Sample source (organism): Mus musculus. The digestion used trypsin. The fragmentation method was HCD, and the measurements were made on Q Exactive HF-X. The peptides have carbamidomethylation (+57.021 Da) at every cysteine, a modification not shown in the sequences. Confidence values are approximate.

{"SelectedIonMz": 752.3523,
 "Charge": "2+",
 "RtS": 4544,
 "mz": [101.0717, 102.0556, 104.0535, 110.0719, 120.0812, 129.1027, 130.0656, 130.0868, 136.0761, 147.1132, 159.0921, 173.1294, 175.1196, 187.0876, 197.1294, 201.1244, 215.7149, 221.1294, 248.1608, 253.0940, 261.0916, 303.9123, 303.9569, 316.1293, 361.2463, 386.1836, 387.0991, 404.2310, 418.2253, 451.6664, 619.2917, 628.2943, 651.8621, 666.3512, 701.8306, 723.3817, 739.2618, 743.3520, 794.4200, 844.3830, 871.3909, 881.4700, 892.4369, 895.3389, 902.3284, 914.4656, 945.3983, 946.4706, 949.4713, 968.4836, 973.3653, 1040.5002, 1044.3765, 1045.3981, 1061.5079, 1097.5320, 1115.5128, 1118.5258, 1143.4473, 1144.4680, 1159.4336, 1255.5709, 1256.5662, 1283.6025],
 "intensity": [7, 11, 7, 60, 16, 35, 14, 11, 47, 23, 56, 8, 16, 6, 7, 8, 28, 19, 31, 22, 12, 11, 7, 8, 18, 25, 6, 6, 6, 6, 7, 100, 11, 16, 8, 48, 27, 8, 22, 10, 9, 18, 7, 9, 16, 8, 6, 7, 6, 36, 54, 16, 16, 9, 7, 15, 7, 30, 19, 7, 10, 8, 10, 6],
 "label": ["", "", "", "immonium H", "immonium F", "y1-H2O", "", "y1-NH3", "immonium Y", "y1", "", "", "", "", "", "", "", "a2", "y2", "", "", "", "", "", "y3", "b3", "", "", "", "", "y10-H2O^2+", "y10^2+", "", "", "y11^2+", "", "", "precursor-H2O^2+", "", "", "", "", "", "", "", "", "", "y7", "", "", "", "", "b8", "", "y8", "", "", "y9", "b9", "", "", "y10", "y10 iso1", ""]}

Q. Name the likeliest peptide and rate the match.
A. TFHGDCYYVLTK - secure

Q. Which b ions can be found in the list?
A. b3, b8 and b9.

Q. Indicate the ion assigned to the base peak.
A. The peak at m/z 628.2943 comes from y10^2+, that is, the last 10 residues (HGDCYYVLTK), charge 2+.